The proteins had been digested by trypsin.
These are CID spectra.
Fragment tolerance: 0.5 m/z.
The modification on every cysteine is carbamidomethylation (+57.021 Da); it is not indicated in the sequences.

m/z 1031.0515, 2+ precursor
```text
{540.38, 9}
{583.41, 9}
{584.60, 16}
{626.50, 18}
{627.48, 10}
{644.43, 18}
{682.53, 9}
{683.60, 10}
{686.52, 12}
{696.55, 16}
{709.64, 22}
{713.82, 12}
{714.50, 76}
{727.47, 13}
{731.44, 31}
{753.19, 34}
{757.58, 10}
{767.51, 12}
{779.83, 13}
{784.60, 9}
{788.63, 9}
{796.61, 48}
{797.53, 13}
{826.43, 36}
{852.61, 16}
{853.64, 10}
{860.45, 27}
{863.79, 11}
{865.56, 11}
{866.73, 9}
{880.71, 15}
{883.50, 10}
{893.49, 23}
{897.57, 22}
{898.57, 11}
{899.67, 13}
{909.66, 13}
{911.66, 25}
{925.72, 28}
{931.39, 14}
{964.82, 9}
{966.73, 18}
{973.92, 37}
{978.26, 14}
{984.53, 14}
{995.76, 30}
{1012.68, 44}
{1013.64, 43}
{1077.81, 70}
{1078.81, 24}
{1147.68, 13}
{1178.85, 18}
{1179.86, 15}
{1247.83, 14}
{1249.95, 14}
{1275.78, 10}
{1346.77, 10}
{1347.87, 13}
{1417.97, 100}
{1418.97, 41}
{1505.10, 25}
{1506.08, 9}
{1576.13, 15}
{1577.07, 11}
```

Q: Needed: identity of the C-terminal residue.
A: K = lysine.

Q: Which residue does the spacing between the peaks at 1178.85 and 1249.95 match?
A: The spacing comes out at 71.10. That corresponds to alanine (A), residue mass 71.04.

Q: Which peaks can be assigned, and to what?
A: 584.60 (y5), 796.61 (y7 +PD), 909.66 (y8 +L), 1077.81 (y10 +PA), 1178.85 (y11 +T), 1249.95 (y12 +A), 1417.97 (y14 +PA), 709.64 (y14(2+)), 1505.10 (y15 +S), 753.19 (y15(2+)), 1576.13 (y16 +A), 788.63 (y16(2+)), 880.71 (y18(2+) +AI), 973.92 (y20(2+) +GE), 644.43 (b7), 883.50 (b10 +PAA), 984.53 (b11 +T), 682.53 (y6-17), 626.50 (b7-18), 865.56 (b10-18), 1247.83 (b14-18), 784.60 (a9), 797.53 (y7 iso1), 1078.81 (y10 iso1), 1179.86 (y11 iso1), 1418.97 (y14 iso1), 1506.08 (y15 iso1), 1577.07 (y16 iso1)

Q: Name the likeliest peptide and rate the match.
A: {"DGEAIASPAATPALPDIARPK": "firm"}

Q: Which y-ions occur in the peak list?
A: y5, y7, y8, y10, y11, y12, y14, y15, y16, y18 and y20.

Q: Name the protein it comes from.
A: tRNA nuclease WapA (wapA, Q07833), residues 734 to 754.

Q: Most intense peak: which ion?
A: What appears at m/z 1417.97 is y14, namely the last 14 residues (PAATPALPDIARPK), charge 1+.